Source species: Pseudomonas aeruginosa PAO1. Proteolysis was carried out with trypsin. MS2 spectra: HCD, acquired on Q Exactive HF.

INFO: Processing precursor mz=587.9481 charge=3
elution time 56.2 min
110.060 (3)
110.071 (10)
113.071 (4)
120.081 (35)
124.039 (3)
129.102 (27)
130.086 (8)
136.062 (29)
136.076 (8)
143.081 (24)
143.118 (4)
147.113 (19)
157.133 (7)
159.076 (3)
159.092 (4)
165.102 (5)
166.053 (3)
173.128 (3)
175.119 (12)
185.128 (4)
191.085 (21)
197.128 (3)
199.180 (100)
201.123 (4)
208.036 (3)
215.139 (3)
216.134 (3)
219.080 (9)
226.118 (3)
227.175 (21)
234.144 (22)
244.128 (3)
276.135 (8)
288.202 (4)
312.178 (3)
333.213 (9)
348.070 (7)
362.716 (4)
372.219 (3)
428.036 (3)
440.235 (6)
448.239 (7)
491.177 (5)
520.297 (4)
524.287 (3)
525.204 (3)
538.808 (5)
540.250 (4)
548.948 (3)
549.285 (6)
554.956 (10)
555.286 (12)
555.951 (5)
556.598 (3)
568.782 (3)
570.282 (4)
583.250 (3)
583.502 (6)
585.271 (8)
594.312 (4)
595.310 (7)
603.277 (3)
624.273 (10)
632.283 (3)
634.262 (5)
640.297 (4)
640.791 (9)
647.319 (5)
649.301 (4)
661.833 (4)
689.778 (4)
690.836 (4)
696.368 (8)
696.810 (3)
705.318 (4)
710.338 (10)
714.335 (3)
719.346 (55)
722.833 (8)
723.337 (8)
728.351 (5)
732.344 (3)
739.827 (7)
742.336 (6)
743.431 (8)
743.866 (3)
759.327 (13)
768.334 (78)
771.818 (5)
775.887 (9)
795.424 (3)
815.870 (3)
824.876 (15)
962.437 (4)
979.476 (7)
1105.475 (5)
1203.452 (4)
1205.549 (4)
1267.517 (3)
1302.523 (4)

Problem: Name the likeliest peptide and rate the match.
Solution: LIGSGEKDS[Phospho]VTFDVSK (confidence 99%)

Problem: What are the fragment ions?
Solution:
mz,ion
120.081,F immonium
129.102,y1-18
130.086,y1-17
147.113,y1
173.128,internal VT-28
199.180,a2
201.123,internal VT
216.134,y2-18
227.175,b2
234.144,y2
244.128,internal KD
333.213,y3
448.239,y4
555.286,prec-98^3
595.310,y5
603.277,y10^2
647.319,y12-98^2
690.836,y13-98^2
719.346,y14-98^2
739.827,y13^2
759.327,y14-18^2
768.334,y14^2
775.887,y15-98^2
795.424,y7
815.870,y15-18^2
824.876,y15^2
979.476,y9-98
1205.549,y10

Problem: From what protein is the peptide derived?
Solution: Azurin (azu, P00282), residues 106 to 121.

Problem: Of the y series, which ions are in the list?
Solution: y1, y2, y3, y4, y5, y7, y10, y13, y14 and y15.

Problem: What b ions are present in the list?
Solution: b2.